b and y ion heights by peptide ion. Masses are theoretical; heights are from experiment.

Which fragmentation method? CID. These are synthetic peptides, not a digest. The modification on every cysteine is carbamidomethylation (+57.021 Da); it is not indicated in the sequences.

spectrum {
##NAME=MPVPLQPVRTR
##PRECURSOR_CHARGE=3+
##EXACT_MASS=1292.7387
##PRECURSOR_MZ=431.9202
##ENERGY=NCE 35
m/z  intensidade  atribuição
138.587  1  y2 2+
175.119  50  y1
216.638  14  y3 2+
328.169  66  b3
378.727  999  y6 2+
432.268  3  y3
483.796  145  y8 2+
509.797  34  b9 2+
531.336  27  y4
538.306  219  b5
560.321  32  b10 2+
628.389  88  y5
666.364  11  b6
756.448  9  y6
763.417  5  b7
862.486  1  b8
869.532  2  y7
966.584  3  y8
1018.587  1  b9
1162.705  1  y10
}

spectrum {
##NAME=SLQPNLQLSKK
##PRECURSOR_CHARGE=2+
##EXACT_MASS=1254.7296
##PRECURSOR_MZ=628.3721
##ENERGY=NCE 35
m/z  intensidade  atribuição
201.123  37  b2
275.208  7  y2
302.195  6  y5 2+
329.182  48  b3
362.240  28  y3
415.758  9  y7 2+
426.235  10  b4
464.285  95  y8 2+
475.324  39  y4
528.314  100  y9 2+
540.278  15  b5
555.319  40  b10 2+
584.856  45  y10 2+
603.382  40  y5
653.362  28  b6
716.466  24  y6
781.420  50  b7
830.509  23  y7
894.504  24  b8
927.562  999  y8
981.536  25  b9
1055.621  42  y9
1109.631  36  b10
}

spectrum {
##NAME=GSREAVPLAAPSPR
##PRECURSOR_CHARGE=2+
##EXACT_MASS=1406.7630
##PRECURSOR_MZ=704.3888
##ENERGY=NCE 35
m/z  intensidade  atribuição
272.172  67  y2
301.162  130  b3
349.185  31  b7 2+
356.211  38  y7 2+
359.204  10  y3
430.204  132  b4
441.246  80  b9 2+
454.272  35  y9 2+
456.257  147  y4
476.764  72  b10 2+
489.790  49  y10 2+
501.242  156  b5
525.291  39  b11 2+
527.294  103  y5
554.311  227  y11 2+
598.331  105  y6
600.310  357  b6
632.362  125  y12 2+
675.878  131  y13 2+
697.363  90  b7
711.415  79  y7
808.468  999  y8
810.447  183  b8
881.484  165  b9
907.536  236  y9
952.521  372  b10
978.573  183  y10
1049.574  17  b11
1107.616  289  y11
1136.606  135  b12
1233.659  100  b13
1263.717  15  y12
}

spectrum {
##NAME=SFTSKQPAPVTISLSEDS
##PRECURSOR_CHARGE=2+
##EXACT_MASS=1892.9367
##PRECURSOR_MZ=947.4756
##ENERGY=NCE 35
m/z  intensidade  atribuição
336.155  20  b3
350.119  18  y3
423.187  24  b4
437.151  135  y4
522.280  5  b10 2+
550.235  69  y5
551.282  122  b5
572.803  8  b11 2+
629.346  17  b12 2+
637.268  449  y6
672.862  38  b13 2+
679.341  498  b6
729.404  40  b14 2+
736.386  26  y14 2+
750.352  121  y7
772.920  56  b15 2+
776.394  55  b7
779.902  94  y15 2+
830.425  367  y16 2+
837.441  98  b16 2+
847.431  999  b8
851.399  315  y8
903.960  25  y17 2+
950.468  1  y9
1043.552  466  b10
1047.520  936  y10
1118.558  59  y11
1144.600  140  b11
1215.610  579  y12
1257.684  939  b12
1343.669  148  y13
1344.716  247  b13
1457.800  227  b14
1471.764  37  y14
1544.832  37  b15
1558.796  44  y15
1659.844  9  y16
1673.875  2  b16
1806.912  1  y17
}

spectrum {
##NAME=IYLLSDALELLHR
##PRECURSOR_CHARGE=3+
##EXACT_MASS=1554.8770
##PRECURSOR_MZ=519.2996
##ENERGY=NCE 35
m/z  intensidade  atribuição
175.119  4  y1
269.677  1  y4 2+
277.155  183  b2
312.178  9  y2
334.198  3  y5 2+
390.239  47  b3
425.262  11  y3
426.259  12  y7 2+
483.772  15  y8 2+
503.323  12  b4
527.288  30  y9 2+
538.346  13  y4
583.830  328  y10 2+
590.355  1  b5
640.372  999  y11 2+
667.389  12  y5
691.390  1  b12 2+
705.382  2  b6
721.904  288  y12 2+
776.419  3  b7
780.473  4  y6
851.510  4  y7
889.503  2  b8
966.537  1  y8
1018.546  2  b9
1053.569  2  y9
1131.630  2  b10
1244.714  1  b11
}